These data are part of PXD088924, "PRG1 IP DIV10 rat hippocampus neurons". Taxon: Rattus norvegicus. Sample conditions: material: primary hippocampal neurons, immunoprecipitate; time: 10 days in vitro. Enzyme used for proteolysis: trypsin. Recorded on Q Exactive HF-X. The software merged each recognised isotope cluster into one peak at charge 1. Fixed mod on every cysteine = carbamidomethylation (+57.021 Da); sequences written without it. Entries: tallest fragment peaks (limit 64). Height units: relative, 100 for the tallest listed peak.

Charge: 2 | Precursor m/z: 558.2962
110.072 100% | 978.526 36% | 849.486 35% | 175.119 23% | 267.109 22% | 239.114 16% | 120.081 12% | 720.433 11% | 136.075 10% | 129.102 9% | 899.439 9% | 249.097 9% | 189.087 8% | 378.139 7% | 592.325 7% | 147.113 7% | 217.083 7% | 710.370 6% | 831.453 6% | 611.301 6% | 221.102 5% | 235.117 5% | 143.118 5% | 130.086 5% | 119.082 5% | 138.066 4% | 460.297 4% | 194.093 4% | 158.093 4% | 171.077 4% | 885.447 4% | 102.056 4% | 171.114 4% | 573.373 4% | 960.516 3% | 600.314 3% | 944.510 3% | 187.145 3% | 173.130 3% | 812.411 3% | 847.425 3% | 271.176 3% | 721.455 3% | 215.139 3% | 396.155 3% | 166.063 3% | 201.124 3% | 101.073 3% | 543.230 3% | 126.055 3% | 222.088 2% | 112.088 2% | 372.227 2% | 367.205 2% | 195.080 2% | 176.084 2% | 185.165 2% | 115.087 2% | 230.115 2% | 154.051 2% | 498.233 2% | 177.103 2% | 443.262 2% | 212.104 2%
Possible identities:
1. HEEFIATIR (0.99)
Chemical formula: C50H78N14O15
Precursor mass error: +0.7 ppm
Matched intensity: 65%
Bonds covered: 6 of 8
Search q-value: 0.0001
Neutral mass: 1114.578 Da
Order not shown by the fragments: A6-I8
Assignments:
immonium H	110.072
y8	978.526
y7	849.486
y1	175.119
b2	267.109
a2	239.114
immonium F	120.081
y6	720.433
b2-H2O	249.097
b3-H2O	378.139
y4	460.297
y1-NH3	158.093
immonium E	102.056
y5	573.373
y8-H2O	960.516
int TI-CO	187.145
y2-NH3	271.176
int TI	215.139
b3	396.155
b4	543.230
immonium R-NH3	112.088
y3-NH3	372.227
y4-NH3	443.262